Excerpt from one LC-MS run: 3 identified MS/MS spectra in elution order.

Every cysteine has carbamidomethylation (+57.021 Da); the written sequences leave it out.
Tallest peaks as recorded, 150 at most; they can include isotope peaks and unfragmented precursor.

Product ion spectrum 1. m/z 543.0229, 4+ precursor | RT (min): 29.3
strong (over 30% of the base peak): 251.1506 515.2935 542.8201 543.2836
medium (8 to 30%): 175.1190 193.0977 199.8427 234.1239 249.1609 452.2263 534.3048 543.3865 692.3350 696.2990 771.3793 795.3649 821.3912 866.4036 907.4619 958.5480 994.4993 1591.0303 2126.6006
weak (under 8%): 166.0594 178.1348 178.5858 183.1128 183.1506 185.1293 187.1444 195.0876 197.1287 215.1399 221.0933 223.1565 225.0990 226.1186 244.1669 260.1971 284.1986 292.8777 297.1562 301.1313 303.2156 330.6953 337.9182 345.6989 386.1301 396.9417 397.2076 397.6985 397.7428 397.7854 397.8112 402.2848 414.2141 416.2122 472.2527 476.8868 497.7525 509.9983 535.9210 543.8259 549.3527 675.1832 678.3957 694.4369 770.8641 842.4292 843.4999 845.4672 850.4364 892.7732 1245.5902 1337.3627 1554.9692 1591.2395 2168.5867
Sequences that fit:
1) LHYITTGHGGHSGGDEFVKR picked at isotope +1, probability 0.99
Marked peaks: y1 +R at 175.1190, y2 +K at 303.2156, y3 +V at 402.2848, y4 +F at 549.3527, y5 +E at 678.3957, y6(2+) +D at 397.2076, y7 +G at 850.4364, y8 +G at 907.4619, y9 +S at 994.4993, y9(2+) at 497.7525, y12 +GGH at 1245.5902, y15(2+) +TGH at 770.8641, y16(2+) +T at 821.3912, b2 +LH at 251.1506, b3 +Y at 414.2141, y5-18(2+) at 330.6953, a2 at 223.1565

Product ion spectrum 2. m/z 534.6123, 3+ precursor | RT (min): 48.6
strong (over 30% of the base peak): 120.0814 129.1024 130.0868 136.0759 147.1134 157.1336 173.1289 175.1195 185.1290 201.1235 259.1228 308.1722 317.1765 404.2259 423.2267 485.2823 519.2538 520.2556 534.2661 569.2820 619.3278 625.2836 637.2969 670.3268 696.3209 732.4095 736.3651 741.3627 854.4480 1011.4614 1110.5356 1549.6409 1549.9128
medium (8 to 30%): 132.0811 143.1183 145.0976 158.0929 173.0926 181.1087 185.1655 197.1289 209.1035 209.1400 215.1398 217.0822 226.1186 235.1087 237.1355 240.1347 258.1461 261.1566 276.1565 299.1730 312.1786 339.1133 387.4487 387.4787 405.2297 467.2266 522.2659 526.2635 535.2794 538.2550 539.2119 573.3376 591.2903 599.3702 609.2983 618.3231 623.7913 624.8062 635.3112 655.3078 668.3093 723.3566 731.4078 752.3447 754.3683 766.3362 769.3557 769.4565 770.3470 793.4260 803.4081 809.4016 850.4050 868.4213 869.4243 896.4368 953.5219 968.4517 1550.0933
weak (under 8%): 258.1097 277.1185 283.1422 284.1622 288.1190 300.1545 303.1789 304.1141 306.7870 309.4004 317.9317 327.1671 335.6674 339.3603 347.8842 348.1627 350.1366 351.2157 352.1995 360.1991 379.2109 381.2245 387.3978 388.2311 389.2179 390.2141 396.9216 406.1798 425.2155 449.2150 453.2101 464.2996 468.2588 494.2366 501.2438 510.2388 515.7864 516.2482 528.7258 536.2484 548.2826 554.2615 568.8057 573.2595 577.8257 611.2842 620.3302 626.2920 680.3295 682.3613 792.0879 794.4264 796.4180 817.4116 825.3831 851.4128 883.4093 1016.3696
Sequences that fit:
1) LAVAHVN(+0.98)SIASDFEK, probability 0.99
Marked peaks: y1 +K at 147.1134, y2 +E at 276.1565, y3 +F at 423.2267, y4 +D at 538.2550, y5 +S at 625.2836, y6 +A at 696.3209, y7 +I at 809.4016, y8 +S at 896.4368, y9 +N(+0.98) at 1011.4614, y10 +V at 1110.5356, b2 +LA at 185.1290, b8 at 793.4260, y1-18 at 129.1024, y1-17 at 130.0868, y2-18 at 258.1461, y14-17(2+) at 736.3651, a2 at 157.1336, internal-VAH at 308.1722, internal-SDF at 350.1366, internal-AVAH at 379.2109, immonium F at 120.0814, y5 13C at 626.2920, b8 13C at 794.4264

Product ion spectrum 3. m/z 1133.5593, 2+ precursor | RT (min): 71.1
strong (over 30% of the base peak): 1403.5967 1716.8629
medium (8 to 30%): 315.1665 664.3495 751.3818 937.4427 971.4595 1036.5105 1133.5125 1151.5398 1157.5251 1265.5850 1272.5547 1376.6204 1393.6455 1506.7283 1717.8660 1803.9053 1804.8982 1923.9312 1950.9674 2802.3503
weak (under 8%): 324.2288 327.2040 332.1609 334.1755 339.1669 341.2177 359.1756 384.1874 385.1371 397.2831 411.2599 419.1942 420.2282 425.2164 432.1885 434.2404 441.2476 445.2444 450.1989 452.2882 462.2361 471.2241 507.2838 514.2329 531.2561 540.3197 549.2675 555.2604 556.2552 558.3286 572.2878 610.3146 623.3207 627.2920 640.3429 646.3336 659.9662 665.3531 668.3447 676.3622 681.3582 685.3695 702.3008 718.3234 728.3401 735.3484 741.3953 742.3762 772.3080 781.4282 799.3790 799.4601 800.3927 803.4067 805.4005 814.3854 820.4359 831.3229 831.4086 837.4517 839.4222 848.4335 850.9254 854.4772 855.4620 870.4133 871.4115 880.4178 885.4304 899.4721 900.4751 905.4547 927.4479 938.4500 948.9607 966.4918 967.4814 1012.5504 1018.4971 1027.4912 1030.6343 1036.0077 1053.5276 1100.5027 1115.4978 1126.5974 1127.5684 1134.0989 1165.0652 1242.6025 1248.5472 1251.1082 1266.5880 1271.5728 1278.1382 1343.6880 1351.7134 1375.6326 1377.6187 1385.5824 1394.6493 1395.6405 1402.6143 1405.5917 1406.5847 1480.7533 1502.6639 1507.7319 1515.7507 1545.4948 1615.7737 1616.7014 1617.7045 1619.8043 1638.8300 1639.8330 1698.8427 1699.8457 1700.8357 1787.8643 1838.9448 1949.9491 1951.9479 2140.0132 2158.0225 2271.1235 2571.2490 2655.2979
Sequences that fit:
1) NTVFSPLLQNDVGESPFLCK picked at isotope +1, probability 0.90
Marked peaks: y3 +LCK at 420.2282, y5 +PF at 664.3495, y6 +S at 751.3818, y7 +E at 880.4178, y8 +G at 937.4427, y9 +V at 1036.5105, y10 +D at 1151.5398, y11 +N at 1265.5850, y12 +Q at 1393.6455, y13 +L at 1506.7283, y14 +L at 1619.8043, y15 +P at 1716.8629, y16 +S at 1803.9053, y17 +F at 1950.9674, b3 +NTV at 315.1665, b4 +F at 462.2361, b5 +S at 549.2675, b16 at 1698.8427, y9-18 at 1018.4971, y11-17 at 1248.5472, y12-18 at 1375.6326, y12-17 at 1376.6204, y17-17(2+) at 967.4814, b5-18 at 531.2561, b7-18 at 741.3953, b7-17 at 742.3762, b8-18 at 854.4772, b8-17 at 855.4620, a4 at 434.2404, internal-PLL at 324.2288, internal-FSP at 332.1609, internal-VFS at 334.1755, internal-SPLL at 411.2599, internal-FSPL at 445.2444, internal-PLLQ at 452.2882, internal-LQND at 471.2241, internal-PLLQND at 681.3582, y5 13C at 665.3531, y8 13C at 938.4500, y11 13C at 1266.5880, y12-17 13C at 1377.6187, y12 13C at 1394.6493, y13 13C at 1507.7319, b16 13C at 1699.8457, b16 13C2 at 1700.8357, y15 13C at 1717.8660, y16 13C at 1804.8982

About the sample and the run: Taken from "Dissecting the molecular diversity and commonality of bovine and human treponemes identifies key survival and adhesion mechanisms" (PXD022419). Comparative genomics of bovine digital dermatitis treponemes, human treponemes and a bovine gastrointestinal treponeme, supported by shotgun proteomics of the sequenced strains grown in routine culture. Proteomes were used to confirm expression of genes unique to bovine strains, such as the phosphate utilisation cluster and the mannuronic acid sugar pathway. Sample conditions: organism: Treponema phagedenis; material: cell pellet. The peptides result from digestion with trypsin. Which instrument? Q Exactive.